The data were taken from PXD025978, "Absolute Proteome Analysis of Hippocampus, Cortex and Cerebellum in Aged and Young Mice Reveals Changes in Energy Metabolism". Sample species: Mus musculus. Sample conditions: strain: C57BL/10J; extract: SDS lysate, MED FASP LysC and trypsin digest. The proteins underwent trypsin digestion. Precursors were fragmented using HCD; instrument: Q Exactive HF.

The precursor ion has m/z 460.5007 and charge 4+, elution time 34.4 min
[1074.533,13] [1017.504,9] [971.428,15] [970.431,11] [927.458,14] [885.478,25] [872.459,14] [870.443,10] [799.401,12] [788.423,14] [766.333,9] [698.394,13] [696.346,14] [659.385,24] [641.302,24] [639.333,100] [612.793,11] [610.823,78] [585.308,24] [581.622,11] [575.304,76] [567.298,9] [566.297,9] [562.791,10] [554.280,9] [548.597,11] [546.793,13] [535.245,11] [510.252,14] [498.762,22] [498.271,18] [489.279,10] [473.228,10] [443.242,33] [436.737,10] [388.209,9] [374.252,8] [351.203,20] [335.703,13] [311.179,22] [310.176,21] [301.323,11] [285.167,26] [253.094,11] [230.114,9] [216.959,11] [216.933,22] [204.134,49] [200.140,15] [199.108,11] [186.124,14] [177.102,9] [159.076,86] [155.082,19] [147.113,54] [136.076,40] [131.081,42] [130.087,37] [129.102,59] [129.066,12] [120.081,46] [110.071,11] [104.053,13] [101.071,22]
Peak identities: {"y1 +K": 147.113, "y3 +RA": 374.252, "y4 +D": 489.279, "y6 +GI": 659.385, "y7 +E": 788.423, "y8 +P": 885.478, "y8(2+)": 443.242, "b4": 498.271, "b5 +S": 585.308, "b6 +L": 698.394, "y1-H2O": 129.102, "y1-NH3": 130.087, "y9-NH3(2+)": 498.762, "y10-NH3(2+)": 562.791, "b5-H2O": 567.298, "a2": 200.140, "immonium Q": 101.071}
Top hit: NIRNSLQQPEGIDRAK
Posterior probability: 99%
Modifications: none
Chemical formula: C76H131N27O26
Mass error: -1.2 ppm
Explained intensity: 28%
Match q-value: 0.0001
Protein: Dual specificity calcium/calmodulin-dependent 3',5'-cyclic nucleotide phosphodiesterase 1A (Pde1a, Q61481)
Protein positions: 341-356
Taxon: Mus musculus
Precursor neutral mass: 1837.974 Da
Residues whose order the peaks leave open: N1-N4, G11-I12, R14-A15